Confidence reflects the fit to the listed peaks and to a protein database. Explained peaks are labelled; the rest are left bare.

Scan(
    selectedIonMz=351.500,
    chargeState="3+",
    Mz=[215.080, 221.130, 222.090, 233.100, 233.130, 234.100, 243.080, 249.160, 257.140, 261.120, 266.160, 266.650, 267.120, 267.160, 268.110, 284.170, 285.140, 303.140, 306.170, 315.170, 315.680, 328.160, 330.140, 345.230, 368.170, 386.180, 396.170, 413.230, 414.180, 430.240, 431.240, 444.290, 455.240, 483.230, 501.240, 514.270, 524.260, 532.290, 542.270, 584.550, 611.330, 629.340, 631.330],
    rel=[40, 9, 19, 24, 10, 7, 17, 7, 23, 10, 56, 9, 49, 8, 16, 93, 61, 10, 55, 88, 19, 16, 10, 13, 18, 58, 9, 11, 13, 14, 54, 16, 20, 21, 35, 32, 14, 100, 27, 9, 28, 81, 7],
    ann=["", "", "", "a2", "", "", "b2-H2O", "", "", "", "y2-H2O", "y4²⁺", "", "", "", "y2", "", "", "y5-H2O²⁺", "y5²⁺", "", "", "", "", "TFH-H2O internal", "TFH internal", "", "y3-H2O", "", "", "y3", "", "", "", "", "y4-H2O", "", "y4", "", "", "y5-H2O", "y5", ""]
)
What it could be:
1) EMYPTFHK [99%]
Theoretical neutral mass: 1051.4797 Da; Cleavages seen: 4 of 7; Observed mass: 1051.478 Da; Peptide ends: one end was not made by the enzyme; Order taken from the database: E1-Y3, H7-K8

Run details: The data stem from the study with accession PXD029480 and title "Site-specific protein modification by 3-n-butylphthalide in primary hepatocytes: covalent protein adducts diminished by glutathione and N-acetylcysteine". The sample was taken from Rattus norvegicus. The peptides result from digestion with trypsin. Instrument of acquisition: Q Exactive HF-X.